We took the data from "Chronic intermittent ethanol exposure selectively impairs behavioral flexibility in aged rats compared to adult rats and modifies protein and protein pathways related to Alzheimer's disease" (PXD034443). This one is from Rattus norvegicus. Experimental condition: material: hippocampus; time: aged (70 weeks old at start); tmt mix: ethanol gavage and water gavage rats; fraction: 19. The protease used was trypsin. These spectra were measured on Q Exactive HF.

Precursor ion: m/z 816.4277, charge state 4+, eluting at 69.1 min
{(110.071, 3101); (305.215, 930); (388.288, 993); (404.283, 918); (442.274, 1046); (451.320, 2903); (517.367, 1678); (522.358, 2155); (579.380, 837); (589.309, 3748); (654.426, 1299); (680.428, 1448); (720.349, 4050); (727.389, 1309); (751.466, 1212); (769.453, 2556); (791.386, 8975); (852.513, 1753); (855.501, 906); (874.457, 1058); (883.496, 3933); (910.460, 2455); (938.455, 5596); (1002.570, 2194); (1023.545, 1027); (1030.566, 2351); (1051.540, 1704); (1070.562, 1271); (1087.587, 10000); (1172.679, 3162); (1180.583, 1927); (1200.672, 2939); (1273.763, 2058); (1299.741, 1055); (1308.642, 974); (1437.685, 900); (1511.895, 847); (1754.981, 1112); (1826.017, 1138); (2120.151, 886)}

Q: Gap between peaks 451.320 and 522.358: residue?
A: The residue matching the gap of 71.038 is alanine (A), residue mass 71.037.

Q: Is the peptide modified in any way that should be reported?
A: Yes, this peptide carries a TMTpro tag on the N-terminus, oxidation on M2, a TMTpro tag on K13 and a TMTpro tag on K20.

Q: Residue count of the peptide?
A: A total of 20 residues.

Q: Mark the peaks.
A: y1 = 451.320; y2 = 522.358; y8 = 1511.895; y10 = 1754.981; y11 = 1826.017; b1 = 442.274; b2 = 589.309; b3 = 720.349; b4 = 791.386; b5 = 938.455; b6 = 1051.540; b7 = 1180.583; b8 = 1308.642; b9 = 1437.685; b4-CH4SO = 727.389; b5-CH4SO = 874.457; a5 = 910.460; a6 = 1023.545; Imm-H = 110.071; whole tag = 305.215

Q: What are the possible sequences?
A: [TMTpro]-HM[Oxidation]MAFIEQEANEK[TMTpro]AEEIDAK[TMTpro]
Match confidence: good

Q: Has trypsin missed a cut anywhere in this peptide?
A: Cleavage was missed after K13, for a total of 1.